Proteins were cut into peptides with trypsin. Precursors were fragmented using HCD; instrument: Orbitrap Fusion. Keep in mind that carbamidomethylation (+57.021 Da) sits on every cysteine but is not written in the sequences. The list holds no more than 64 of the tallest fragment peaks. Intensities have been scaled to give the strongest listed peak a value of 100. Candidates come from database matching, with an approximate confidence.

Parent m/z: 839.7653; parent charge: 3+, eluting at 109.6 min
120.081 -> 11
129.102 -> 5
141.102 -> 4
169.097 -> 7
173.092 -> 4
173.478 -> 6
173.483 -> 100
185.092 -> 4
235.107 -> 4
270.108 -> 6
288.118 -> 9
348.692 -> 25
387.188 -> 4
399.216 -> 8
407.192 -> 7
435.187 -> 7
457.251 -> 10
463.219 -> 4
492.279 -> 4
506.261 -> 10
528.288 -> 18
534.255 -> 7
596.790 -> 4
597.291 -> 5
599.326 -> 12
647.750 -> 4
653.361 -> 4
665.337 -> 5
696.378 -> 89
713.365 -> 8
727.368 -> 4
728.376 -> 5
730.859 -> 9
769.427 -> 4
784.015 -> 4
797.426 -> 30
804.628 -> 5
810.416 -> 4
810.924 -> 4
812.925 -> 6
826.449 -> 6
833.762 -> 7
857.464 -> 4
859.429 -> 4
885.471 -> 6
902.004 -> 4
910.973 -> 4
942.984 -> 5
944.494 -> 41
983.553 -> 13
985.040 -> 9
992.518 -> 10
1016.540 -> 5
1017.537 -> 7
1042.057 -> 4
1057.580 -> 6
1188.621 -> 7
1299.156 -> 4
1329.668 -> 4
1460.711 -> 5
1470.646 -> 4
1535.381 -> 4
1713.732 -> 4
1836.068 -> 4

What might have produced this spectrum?
ATDFVVDGPGKLEMIFTPAAGGAPR
Match confidence: 0.99

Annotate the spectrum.
457.251 [y5] | 528.288 [y6] | 599.326 [y7] | 696.378 [y8] | 348.692 [y8^2] | 797.426 [y9] | 399.216 [y9^2] | 944.494 [y10] | 1057.580 [y11] | 1188.621 [y12] | 885.471 [y18^2] | 942.984 [y19^2] | 992.518 [y20^2] | 1042.057 [y21^2] | 173.092 [b2] | 288.118 [b3] | 435.187 [b4] | 534.255 [b5] | 1329.668 [b13] | 665.337 [b13^2] | 1460.711 [b14] | 730.859 [b14^2] | 270.108 [b3-H2O] | 407.192 [a4] | 506.261 [a5] | 833.762 [parent-H2O^3] | 141.102 [int. PA-CO] | 169.097 [int. PA] | 463.219 [int. TDFV] | 120.081 [imm. F]

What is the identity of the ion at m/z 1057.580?
The identity of the m/z 1057.580 peak is y11: the last 11 residues (IFTPAAGGAPR), charge 1+.

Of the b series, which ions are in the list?
b2, b3, b4, b5, b13 and b14.

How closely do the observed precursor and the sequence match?
Theoretical m/z 839.7651; mass error +0.3 ppm.